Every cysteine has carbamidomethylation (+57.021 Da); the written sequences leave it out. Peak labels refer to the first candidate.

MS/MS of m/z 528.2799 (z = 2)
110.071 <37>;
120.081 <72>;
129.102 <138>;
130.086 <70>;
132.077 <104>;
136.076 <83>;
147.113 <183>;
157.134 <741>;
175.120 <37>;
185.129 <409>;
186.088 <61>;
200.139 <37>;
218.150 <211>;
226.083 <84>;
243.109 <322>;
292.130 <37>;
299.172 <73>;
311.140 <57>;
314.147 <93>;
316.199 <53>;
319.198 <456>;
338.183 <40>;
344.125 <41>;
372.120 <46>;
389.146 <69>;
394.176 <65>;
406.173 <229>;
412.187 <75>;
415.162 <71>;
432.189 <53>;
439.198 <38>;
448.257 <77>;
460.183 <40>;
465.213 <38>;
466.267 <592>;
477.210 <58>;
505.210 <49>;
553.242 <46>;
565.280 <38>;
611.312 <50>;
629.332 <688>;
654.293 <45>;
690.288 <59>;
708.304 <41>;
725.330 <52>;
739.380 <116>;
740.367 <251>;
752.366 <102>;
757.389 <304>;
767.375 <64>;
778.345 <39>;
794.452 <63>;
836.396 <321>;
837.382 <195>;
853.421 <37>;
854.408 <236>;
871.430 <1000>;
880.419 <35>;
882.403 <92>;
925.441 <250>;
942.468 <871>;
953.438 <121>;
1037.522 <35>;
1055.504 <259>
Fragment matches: 147.113: y1 +K, 218.150: y2 +A, 319.198: y3 +T, 466.267: y4 +F, 629.332: y5 +Y, 757.389: y6 +Q, 871.430: y7 +N, 942.468: y8 +A, 185.129: b2 +LA, 299.172: b3 +N, 129.102: y1-18, 130.086: y1-17, 200.139: y2-18, 448.257: y4-18, 739.380: y6-18, 740.367: y6-17, 853.421: y7-18, 854.408: y7-17, 925.441: y8-17, 157.134: a2, 186.088: internal-AN, 243.109: internal-NQ, 292.130: internal-QY, 311.140: internal-YF, 314.147: internal-ANQ, 394.176: internal-YFT-18, 406.173: internal-NQY, 412.187: internal-YFT, 439.198: internal-QYF, 477.210: internal-ANQY, 553.242: internal-NQYF, 120.081: imm(F), 136.076: imm(Y)
Call: LANQYFTAK, near certain, 99%
Formula: C49H74N12O14
Calculated mass: 1054.5447 Da
Mass error: +0.5 ppm
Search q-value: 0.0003
Measured neutral mass: 1054.545 Da
Stretches of unproven order: none

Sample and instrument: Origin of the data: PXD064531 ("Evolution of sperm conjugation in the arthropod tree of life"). Proteolysis: trypsin. The instrument in this experiment was Orbitrap Fusion Lumos.